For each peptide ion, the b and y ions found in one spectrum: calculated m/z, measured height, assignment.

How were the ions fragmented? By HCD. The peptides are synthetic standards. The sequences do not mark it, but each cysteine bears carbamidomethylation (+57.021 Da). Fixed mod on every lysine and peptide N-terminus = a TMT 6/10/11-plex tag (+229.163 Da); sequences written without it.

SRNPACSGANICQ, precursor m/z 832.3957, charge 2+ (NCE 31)
(147.076, 10) y1
(307.107, 54) y2
(317.202, 2) b1
(420.191, 5) y3
(458.237, 4) b6^2+
(473.303, 4) b2
(501.753, 3) b7^2+
(530.264, 4) b8^2+
(534.234, 1) y4
(565.782, 13) b9^2+
(587.346, 11) b3
(622.804, 100) b10^2+
(662.293, 1) y6
(679.346, 46) b11^2+
(684.399, 1) b4
(749.325, 2) y7
(755.436, 6) b5
(759.361, 47) b12^2+
(909.355, 1) y8
(915.467, 3) b6
(1002.499, 2) b7
(1059.520, 2) b8
(1077.445, 3) y10
(1130.557, 6) b9
(1244.600, 14) b10
(1347.589, 1) y12
(1357.684, 11) b11
(1517.715, 2) b12

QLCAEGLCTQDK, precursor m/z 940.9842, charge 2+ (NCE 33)
(358.229, 62) b1
(376.276, 100) y1
(471.313, 33) b2
(491.303, 17) y2
(619.361, 8) y3
(631.344, 21) b3
(702.381, 17) b4
(720.409, 12) y4
(831.423, 29) b5
(880.440, 17) y5
(888.445, 12) b6
(993.524, 4) y6
(1001.529, 12) b7
(1050.545, 21) y7
(1161.559, 8) b8
(1179.588, 8) y8
(1250.625, 8) y9
(1410.656, 8) y10
(1505.693, 12) b11
(1523.740, 12) y11

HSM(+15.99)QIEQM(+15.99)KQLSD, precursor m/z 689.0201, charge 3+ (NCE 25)
(221.077, 22) y2
(334.161, 17) y3
(365.181, 94) b4^2+
(367.229, 6) b1
(421.723, 83) b5^2+
(462.219, 22) y4
(486.245, 100) b6^2+
(547.789, 22) y7^2+
(550.274, 67) b7^2+
(601.297, 17) b3
(612.311, 11) y8^2+
(623.792, 44) b8^2+
(729.355, 22) b4
(802.420, 78) b9^2+
(819.477, 44) y5
(842.439, 33) b5
(866.450, 56) b10^2+
(922.992, 17) b11^2+
(966.513, 33) y6
(971.482, 39) b6
(1094.571, 39) y7
(1099.540, 11) b7
(1223.614, 39) y8

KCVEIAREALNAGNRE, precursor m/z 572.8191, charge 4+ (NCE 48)
(148.060, 10) y1
(294.218, 13) b1^2+
(304.162, 5) y2
(374.233, 17) b2^2+
(418.204, 3) y3
(423.767, 17) b3^2+
(439.269, 5) b7^3+
(475.226, 13) y4
(482.283, 3) b8^3+
(488.289, 100) b4^2+
(505.962, 6) b9^3+
(543.657, 4) b10^3+
(544.831, 30) b5^2+
(546.263, 20) y5
(580.349, 24) b6^2+
(581.671, 15) b11^3+
(587.428, 5) b1
(605.350, 3) b12^3+
(657.350, 11) y12^2+
(660.306, 27) y6
(714.405, 15) b15^3+
(722.921, 7) b8^2+
(758.440, 4) b9^2+
(773.390, 13) y7
(844.427, 20) y8
(851.420, 4) y15^2+
(872.003, 3) b11^2+
(973.470, 6) y9
(975.570, 5) b4

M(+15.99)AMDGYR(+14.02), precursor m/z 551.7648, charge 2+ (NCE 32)
(189.135, 32) y1
(377.206, 4) b1
(409.219, 100) y3
(448.243, 4) b2
(524.246, 6) y4
(579.283, 3) b3
(655.287, 4) y5
(694.310, 23) b4
(726.324, 15) y6
(751.332, 8) b5
(914.395, 9) b6

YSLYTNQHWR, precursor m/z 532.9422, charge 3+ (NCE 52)
(175.119, 46) y1
(249.632, 4) y3^2+
(361.198, 26) y2
(393.234, 62) b1
(480.266, 100) b2
(498.257, 10) y3
(593.350, 26) b3
(626.316, 3) y4
(740.359, 3) y5
(756.413, 5) b4
(841.406, 2) y6

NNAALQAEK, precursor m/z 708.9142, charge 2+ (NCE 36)
(344.213, 22) b1
(376.276, 100) y1
(458.256, 55) b2
(505.318, 22) y2
(529.293, 70) b3
(576.355, 64) y3
(600.330, 93) b4
(704.414, 45) y4
(713.414, 52) b5
(817.498, 48) y5
(841.473, 78) b6
(888.535, 56) y6
(1041.553, 60) b8
(1073.615, 22) y8

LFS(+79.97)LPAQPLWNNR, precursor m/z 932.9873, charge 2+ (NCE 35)
(175.119, 24) y1
(289.162, 10) y2
(343.254, 100) b1
(403.205, 13) y3
(490.323, 54) b2
(589.284, 15) y4
(770.405, 3) b4
(799.421, 48) y6
(927.480, 9) y7
(998.517, 4) y8
(1066.554, 7) b7
(1095.569, 91) y9
(1208.653, 27) y10

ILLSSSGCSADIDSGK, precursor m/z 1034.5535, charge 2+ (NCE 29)
(343.254, 100) b1
(376.276, 64) y1
(433.297, 17) y2
(456.338, 62) b2
(520.329, 97) y3
(569.422, 67) b3
(635.356, 23) y4
(656.454, 28) b4
(743.486, 15) b5
(748.440, 55) y5
(830.518, 21) b6
(863.467, 20) y6
(887.540, 6) b7
(934.504, 20) y7
(1021.536, 13) y8
(1047.571, 14) b8
(1134.603, 10) b9
(1181.567, 10) y9
(1205.640, 12) b10
(1238.588, 22) y10
(1320.667, 42) b11
(1325.620, 23) y11
(1412.652, 25) y12
(1499.685, 62) y13
(1548.778, 50) b13
(1612.769, 27) y14
(1692.831, 10) b15
(1725.853, 37) y15

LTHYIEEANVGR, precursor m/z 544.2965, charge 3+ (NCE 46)
(175.119, 39) y1
(232.140, 10) y2
(291.184, 23) b3^2+
(331.209, 9) y3
(343.254, 63) b1
(372.716, 5) b4^2+
(444.302, 100) b2
(445.252, 6) y4
(516.289, 25) y5
(581.361, 59) b3
(645.331, 18) y6
(744.424, 5) b4
(774.374, 28) y7
(887.458, 12) y8
(1050.521, 4) y9

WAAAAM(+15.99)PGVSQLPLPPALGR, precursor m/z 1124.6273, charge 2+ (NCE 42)
(175.119, 26) y1
(232.140, 10) y2
(345.224, 8) y3
(416.250, 90) b1
(487.287, 94) b2
(513.314, 14) y5
(531.327, 3) y10^2+
(558.324, 100) b3
(610.367, 73) y6
(629.361, 97) b4
(700.398, 76) b5
(701.414, 18) y14^2+
(723.451, 6) y7
(820.504, 41) y8
(847.433, 8) b6
(933.588, 10) y9
(1061.647, 5) y10
(1148.679, 8) y11
(1247.747, 3) y12
(1401.821, 25) y14

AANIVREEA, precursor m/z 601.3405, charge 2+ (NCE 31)
(301.207, 30) b1
(372.244, 9) b2
(427.774, 39) b6^2+
(486.287, 16) b3
(492.295, 26) b7^2+
(504.241, 4) y4
(556.817, 100) b8^2+
(599.371, 48) b4
(603.310, 7) y5
(698.440, 28) b5
(830.437, 9) y7
(901.474, 22) y8

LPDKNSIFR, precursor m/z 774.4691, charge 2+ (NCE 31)
(175.119, 30) y1
(322.187, 3) y2
(343.254, 85) b1
(435.271, 2) y3
(497.306, 50) y6^2+
(522.303, 4) y4
(555.334, 44) b3
(557.337, 5) b6^2+
(603.346, 38) y8^2+
(613.879, 6) b7^2+
(636.346, 2) y5
(687.413, 11) b8^2+
(993.604, 48) y6
(1026.635, 4) b5
(1113.667, 2) b6
(1205.684, 100) y8
(1226.751, 4) b7
(1373.819, 17) b8

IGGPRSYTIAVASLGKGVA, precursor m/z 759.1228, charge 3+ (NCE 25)
(343.254, 6) b1
(355.729, 3) b5^2+
(387.258, 6) y6^2+
(430.774, 15) y7^2+
(466.292, 9) y8^2+
(515.827, 3) y9^2+
(587.843, 9) b9^2+
(603.403, 15) y4
(623.361, 38) b10^2+
(660.424, 94) y5
(672.896, 68) b11^2+
(708.414, 100) b12^2+
(751.930, 85) b13^2+
(773.508, 24) y6
(808.472, 68) b14^2+
(836.983, 24) b15^2+
(860.540, 41) y7
(931.577, 26) y8
(967.057, 9) y18^2+
(1015.612, 6) b16^2+
(1030.646, 6) y9
(1044.123, 3) b17^2+
(1344.784, 6) b11
(1415.821, 6) b12